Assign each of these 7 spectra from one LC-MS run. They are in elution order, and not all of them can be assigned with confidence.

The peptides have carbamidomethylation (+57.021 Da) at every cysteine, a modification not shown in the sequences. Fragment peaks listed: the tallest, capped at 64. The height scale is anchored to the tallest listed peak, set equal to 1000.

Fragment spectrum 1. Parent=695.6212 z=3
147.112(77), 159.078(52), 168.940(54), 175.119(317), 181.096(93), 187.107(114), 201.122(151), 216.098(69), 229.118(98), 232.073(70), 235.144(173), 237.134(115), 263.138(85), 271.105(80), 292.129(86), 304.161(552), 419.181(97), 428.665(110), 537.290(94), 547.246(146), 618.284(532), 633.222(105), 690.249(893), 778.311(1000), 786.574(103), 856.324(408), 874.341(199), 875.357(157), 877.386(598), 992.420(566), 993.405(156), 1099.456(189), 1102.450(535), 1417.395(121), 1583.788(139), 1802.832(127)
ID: [Acetyl]-M[Oxidation]PYECGPSLDVCAQDER (90%)
PTMs: acetylation on the N-terminus and oxidation on M1 | Precursor neutral mass: 2083.842 Da
Peak labels:
y_1	175.12
internal-SL	201.12
internal-LD	229.12
internal-CA	232.07
y_2	304.16
y_3	419.18
y_4	547.25
y_5	618.28
y_6	778.31
y_7	877.39
y_8	992.42

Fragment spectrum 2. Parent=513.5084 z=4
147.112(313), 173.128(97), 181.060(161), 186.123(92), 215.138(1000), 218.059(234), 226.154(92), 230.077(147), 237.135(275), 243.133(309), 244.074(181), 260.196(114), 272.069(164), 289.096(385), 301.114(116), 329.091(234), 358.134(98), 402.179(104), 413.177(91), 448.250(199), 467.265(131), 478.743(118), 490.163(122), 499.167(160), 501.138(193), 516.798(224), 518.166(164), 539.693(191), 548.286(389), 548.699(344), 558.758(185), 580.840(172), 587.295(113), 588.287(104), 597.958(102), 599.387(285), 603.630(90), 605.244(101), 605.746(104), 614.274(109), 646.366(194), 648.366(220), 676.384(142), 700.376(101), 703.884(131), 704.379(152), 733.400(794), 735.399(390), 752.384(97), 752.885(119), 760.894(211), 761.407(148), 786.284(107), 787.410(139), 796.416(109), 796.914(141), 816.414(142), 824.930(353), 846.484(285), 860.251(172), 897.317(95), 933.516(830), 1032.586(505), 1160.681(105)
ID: LECGANDMKVSLGKCQLK (99%)
PTMs: only the fixed ones | Precursor neutral mass: 2050.004 Da
Peak labels:
y_1	147.11
internal-GK	186.12
a_2	215.14
internal-CG	218.06
internal-ND	230.08
b_2	243.13
y_2	260.20
internal-CQ	289.10
internal-AND	301.11
internal-GAND	358.13
internal-CQL	402.18
y_8++	467.27
y_9++	516.80
y_4	548.29
y_10++	580.84
y_16+++	603.63
y_11++	646.37
y_5	676.38
y_12++	703.88
y_6	733.40
y_13-NH3++	752.38
y_13-NH3++ M+1	752.89
y_13++	760.89
y_14-H2O++	787.41
y_14++	796.42
y_14++ M+1	796.91
y_15-NH3++	816.41
y_15++	824.93
y_7	846.48
y_8	933.52
y_9	1032.59
y_10	1160.68

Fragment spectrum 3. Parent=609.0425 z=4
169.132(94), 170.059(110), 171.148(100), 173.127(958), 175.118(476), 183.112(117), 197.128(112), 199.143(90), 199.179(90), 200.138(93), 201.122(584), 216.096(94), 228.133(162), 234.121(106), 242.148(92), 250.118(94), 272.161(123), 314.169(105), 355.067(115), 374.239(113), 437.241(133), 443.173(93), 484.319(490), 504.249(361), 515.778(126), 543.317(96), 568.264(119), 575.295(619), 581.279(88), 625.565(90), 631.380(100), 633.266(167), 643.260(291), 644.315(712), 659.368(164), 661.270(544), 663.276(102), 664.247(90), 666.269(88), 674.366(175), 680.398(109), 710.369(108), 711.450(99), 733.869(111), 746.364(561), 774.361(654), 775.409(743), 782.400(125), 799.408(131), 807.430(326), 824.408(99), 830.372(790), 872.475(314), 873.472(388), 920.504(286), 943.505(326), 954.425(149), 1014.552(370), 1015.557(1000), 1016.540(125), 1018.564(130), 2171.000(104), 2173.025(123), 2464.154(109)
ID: RQECSIPVCGQDQVTVAMTPR picked at isotope +1 (90%)
PTMs: only the fixed ones | Precursor neutral mass: 2432.141 Da (M+1 peak)
Peak labels:
y_1	175.12
internal-TVA	272.16
y_5	575.30
b_5-H2O	643.26
b_5	661.27
y_6	674.37
b_6	774.36
y_7	775.41

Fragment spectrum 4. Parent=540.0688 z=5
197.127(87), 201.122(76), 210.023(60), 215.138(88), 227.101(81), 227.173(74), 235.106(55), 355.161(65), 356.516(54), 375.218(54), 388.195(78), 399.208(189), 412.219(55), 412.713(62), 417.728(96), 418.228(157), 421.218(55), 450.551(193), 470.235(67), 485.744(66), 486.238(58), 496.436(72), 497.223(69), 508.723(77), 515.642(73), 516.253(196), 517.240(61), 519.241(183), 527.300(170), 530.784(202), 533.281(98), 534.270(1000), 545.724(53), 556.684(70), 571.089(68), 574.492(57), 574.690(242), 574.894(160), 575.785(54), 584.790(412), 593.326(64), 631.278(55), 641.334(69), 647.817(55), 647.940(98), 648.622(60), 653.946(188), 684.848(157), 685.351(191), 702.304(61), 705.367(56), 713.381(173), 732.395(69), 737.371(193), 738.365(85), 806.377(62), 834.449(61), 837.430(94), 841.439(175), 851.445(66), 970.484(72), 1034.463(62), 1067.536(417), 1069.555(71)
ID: QSNNKYAASSYLSLTPEQWKSHR picked at isotope +1 (70%) / Q[Deamidated]SNNKYAASSYLSLTPEQWKSHR (10%)
The extra dalton could be deamidation or an isotope peak.
Precursor neutral mass: 2695.308 Da (M+1 peak)
Peak labels (best match):
internal-LT-H2O	197.13
internal-LS	201.12
internal-LT	215.14
internal-PE	227.10
internal-YA	235.11
internal-PEQ	355.16
y_8+++	356.52
y_3	399.21
y_6-H2O++	412.22
y_6-NH3++	412.71
y_6++	421.22
y_7++	485.74
b_10-H2O++	517.24
y_4	527.30
y_8++	534.27
y_9-H2O++	575.79
y_9++	584.79
y_10++	641.33
y_11++	684.85
y_11++ M+1	685.35
y_5	713.38
y_12-H2O++	732.40
b_7	806.38
y_6	841.44
y_7	970.48
y_8	1067.54

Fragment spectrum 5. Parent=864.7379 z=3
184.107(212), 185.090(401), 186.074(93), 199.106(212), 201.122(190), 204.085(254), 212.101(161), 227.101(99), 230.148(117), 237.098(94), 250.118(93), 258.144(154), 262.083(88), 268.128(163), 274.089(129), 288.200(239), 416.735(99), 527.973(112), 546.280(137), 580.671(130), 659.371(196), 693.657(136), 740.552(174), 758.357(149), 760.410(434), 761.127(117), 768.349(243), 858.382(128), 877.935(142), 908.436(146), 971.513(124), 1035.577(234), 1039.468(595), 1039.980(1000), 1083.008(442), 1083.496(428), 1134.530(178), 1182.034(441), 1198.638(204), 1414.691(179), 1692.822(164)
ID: QTPTSPECDYSQYFKTIEELR (90%)
PTMs: only the fixed ones | Precursor neutral mass: 2591.192 Da
Peak labels:
b_2-H2O	212.10
y_2	288.20
y_4	546.28
y_5	659.37
y_6	760.41
y_8	1035.58
y_16++	1039.47
y_17++	1083.01
y_19++	1182.03
y_9	1198.64

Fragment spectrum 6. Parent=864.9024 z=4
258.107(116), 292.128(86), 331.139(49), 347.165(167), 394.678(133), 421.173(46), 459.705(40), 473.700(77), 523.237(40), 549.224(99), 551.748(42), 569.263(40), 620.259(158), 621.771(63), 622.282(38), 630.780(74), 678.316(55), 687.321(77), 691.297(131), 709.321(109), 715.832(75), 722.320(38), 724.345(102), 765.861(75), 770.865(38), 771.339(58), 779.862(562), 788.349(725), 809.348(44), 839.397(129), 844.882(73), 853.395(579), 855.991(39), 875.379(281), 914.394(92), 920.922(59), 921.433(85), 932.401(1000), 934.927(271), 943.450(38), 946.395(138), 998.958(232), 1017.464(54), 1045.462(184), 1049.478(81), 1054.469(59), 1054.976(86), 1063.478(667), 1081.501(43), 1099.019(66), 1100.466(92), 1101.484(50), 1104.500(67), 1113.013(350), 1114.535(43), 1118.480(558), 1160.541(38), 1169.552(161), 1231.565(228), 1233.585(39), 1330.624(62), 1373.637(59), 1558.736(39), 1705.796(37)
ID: DTDRFSSHVGGTLGQFYQEVLWGSPAASDDGR picked at isotope +1 (90%)
PTMs: none | Precursor neutral mass: 3455.580 Da (M+1 peak)
Peak labels:
internal-QE	258.11
internal-YQ	292.13
internal-WGS	331.14
y_3	347.17
y_8++	394.68
internal-YQE	421.17
b_8++	473.70
b_9++	523.24
y_5	549.22
b_10++	551.75
b_16+++	569.26
y_6	620.26
b_12-H2O++	621.77
b_12++	630.78
b_13-H2O++	678.32
b_13++	687.32
y_7	691.30
b_19+++	709.32
b_14++	715.83
b_15++	779.86
y_8	788.35
b_16-NH3++	844.88
b_16++	853.40
y_9	875.38
y_10-H2O	914.39
y_10	932.40
b_17++	934.93
b_8	946.40
b_18++	998.96
a_9	1017.46
b_9	1045.46
b_19-H2O++	1054.47
b_19-H2O++ M+1	1054.98
b_19++	1063.48
y_11-H2O	1100.47
b_20-NH3++	1104.50
b_20++	1113.01
y_11	1118.48
b_21-H2O++	1160.54
b_21++	1169.55
y_12	1231.57
y_13	1330.62
b_13	1373.64
b_16	1705.80

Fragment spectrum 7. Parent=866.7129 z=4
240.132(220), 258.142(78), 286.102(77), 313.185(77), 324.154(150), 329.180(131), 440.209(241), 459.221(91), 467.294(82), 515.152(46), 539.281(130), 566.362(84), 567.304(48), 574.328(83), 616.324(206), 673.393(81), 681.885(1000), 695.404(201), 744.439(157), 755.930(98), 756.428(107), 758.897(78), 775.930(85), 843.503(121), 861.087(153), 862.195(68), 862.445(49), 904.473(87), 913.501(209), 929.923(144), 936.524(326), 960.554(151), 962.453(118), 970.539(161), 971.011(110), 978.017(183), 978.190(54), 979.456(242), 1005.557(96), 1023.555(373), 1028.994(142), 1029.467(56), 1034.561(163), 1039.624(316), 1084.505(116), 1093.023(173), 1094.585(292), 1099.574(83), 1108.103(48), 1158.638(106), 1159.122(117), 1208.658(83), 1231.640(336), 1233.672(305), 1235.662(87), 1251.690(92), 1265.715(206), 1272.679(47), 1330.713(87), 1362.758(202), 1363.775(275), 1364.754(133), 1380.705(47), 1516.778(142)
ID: EKAGFSWIEVTFKNPLVWVHASPEHVVVTR picked at isotope +1 (85%)
PTMs: none | Precursor neutral mass: 3462.822 Da (M+1 peak)
Peak labels:
b_2-H2O	240.13
b_2	258.14
b_3	329.18
y_10-NH3++	539.28
y_11++	616.32
y_13++	758.90
precursor-NH3++++	862.20
precursor-NH3++++ M+1	862.45
y_16++	913.50
y_8	936.52
y_9	1023.56
y_18++	1034.56
y_10	1094.59
y_19-NH3++	1099.57
y_19++	1108.10
y_20++	1158.64
y_11	1231.64
y_22++	1272.68
y_12	1330.71
y_13	1516.78

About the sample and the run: The material is from Homo sapiens. Recorded for this sample: material: urine; method: MStern blot, Q Exactive, 75 min gradient, DDA. Peptides were produced with trypsin as the protease. Dissociation method: HCD.